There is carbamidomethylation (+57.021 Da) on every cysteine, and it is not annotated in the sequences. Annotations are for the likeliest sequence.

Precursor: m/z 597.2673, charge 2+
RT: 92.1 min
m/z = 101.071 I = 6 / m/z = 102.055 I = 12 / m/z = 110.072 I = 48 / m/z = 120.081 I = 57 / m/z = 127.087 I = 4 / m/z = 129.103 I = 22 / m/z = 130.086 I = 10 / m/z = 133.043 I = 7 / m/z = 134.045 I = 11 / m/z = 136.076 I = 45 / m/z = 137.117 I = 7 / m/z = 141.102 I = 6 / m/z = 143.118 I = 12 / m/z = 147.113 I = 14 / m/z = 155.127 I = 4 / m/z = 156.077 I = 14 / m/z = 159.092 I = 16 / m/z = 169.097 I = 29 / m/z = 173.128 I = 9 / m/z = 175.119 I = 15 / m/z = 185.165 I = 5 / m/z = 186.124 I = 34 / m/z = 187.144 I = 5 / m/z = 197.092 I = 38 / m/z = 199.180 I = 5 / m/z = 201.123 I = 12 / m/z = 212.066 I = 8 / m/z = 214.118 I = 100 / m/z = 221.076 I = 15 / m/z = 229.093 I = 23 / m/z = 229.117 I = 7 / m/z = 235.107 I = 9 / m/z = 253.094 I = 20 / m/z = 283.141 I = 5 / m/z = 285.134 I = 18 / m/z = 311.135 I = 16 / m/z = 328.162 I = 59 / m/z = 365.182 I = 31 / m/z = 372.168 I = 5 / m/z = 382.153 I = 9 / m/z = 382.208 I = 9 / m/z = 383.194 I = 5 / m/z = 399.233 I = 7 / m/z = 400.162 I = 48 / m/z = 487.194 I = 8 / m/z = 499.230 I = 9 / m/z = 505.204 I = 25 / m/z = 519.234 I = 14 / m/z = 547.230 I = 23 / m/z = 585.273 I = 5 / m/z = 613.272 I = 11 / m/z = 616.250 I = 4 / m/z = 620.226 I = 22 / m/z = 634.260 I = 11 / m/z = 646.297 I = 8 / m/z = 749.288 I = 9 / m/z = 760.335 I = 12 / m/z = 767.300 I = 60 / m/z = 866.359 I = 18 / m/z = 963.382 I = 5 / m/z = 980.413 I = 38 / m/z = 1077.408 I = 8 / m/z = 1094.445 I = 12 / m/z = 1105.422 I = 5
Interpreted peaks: y1+ +D at 134.045, y2+ +S at 221.076, y4+ +HF at 505.204, y5+ +D at 620.226, y6+ +F at 767.300, y7+ +V at 866.359, y8+ +N at 980.413, y9+ +N at 1094.445, b2+ +VN at 214.118, b3+ +N at 328.162, y4-H2O+ at 487.194, y6-H2O+ at 749.288, y8-NH3+ at 963.382, b2-NH3+ at 197.092, b3-NH3+ at 311.135, a2+ at 186.124, internal-NN at 229.093, internal-FS at 235.107, internal-DH at 253.094, internal-HF at 285.134, internal-HFS at 372.168, internal-FDH at 400.162, internal-VFDH at 499.230, internal-FDHF at 547.230, imm. H at 110.072, imm. F at 120.081
Likeliest peptide: VNNVFDHFSD
P(correct): 0.99
Next best: n/a
PTMs: none | Error: +4.3 ppm | From protein: Tumor necrosis factor alpha-induced protein 8 (TNFAIP8, O95379) | Protein positions: 155-164

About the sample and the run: Taxon: Homo sapiens. Fragmentation type: HCD.